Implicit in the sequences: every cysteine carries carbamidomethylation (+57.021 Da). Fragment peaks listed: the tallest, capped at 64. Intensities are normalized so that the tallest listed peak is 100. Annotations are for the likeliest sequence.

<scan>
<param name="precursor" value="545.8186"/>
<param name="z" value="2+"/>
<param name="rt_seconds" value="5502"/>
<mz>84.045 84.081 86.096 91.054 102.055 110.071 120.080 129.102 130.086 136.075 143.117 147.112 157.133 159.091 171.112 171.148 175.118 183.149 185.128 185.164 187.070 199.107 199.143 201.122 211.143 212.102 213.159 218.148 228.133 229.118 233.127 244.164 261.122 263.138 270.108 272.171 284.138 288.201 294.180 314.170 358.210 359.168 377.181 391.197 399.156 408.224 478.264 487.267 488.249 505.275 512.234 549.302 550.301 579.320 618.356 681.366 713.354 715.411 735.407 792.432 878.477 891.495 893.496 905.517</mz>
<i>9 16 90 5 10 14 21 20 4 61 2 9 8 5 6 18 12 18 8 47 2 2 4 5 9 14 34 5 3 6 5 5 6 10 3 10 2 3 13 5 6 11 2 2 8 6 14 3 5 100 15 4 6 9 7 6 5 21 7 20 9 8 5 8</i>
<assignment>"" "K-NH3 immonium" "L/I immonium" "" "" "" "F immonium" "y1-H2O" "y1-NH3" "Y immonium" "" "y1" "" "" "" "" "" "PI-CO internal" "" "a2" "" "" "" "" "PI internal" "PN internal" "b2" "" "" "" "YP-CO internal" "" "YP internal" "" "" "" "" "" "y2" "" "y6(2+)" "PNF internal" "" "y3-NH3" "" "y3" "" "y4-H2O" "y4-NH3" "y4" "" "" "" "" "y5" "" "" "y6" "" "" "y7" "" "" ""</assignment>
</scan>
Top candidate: VLYPIPNFK (prob. 0.99)
Mods: none
Calculated mass: 1089.6223 Da
Precursor mass error: +0.3 ppm
Explained intensity: 66%
Backbone bonds with an ion: 7 of 8
Observed mass: 1089.623 Da

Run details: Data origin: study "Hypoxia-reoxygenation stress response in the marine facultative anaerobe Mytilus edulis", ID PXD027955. Sampled organism(s): Mytilus edulis. Sample details: material: digestive gland mitochondria; extract: phosphoprotein enrichment; treatment: hypoxia-reoxygenation (10 min anoxia, 15 min reoxygenation). Proteins were digested with trypsin. Spectrometer: Q Exactive.